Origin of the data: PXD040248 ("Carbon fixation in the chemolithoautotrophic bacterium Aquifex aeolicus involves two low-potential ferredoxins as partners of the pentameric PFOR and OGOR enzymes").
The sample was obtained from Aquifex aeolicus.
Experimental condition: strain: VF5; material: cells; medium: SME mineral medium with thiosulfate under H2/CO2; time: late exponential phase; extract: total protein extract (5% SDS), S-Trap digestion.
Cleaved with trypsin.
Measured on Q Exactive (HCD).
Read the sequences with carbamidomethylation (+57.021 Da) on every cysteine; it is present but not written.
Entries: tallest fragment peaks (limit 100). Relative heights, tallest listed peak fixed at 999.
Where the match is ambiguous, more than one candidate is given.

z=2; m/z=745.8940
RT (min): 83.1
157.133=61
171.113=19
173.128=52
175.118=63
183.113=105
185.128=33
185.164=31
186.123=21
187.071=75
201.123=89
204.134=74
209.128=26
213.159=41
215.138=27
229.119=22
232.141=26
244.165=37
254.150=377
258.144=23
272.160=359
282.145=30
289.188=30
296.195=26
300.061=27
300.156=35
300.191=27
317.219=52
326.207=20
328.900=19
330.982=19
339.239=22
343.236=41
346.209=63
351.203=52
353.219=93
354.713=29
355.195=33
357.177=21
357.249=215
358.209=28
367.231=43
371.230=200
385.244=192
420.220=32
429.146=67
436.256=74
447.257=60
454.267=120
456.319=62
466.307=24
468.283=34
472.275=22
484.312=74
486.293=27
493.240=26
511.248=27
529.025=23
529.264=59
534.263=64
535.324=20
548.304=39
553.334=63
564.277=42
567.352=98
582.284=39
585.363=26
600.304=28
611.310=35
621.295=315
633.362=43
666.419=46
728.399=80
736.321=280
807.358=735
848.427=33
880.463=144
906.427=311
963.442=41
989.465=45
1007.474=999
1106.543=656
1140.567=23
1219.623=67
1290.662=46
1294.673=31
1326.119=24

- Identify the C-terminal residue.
  R (arginine).

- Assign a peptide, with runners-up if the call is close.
  #1 LSAIVTVADSGGSTGR (very strong)

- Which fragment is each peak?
  AI-CO internal	157.133
VA internal	171.113
a2	173.128
y1	175.118
b2-H2O	183.113
AI internal	185.128
IV-CO internal	185.164
AD internal	187.071
b2	201.123
IV internal	213.159
y2	232.141
a3	244.165
b3-H2O	254.150
b3	272.160
VTV internal	300.191
a4	357.249
b4-H2O	367.231
SAIV internal	371.230
b4	385.244
y4	420.220
a5	456.319
b5-H2O	466.307
b5	484.312
y6	534.263
b6-H2O	567.352
b6	585.363
y7	621.295
b7-H2O	666.419
y8	736.321
y9	807.358
y10	906.427
y11-H2O	989.465
y11	1007.474
y12	1106.543
y13	1219.623
y14	1290.662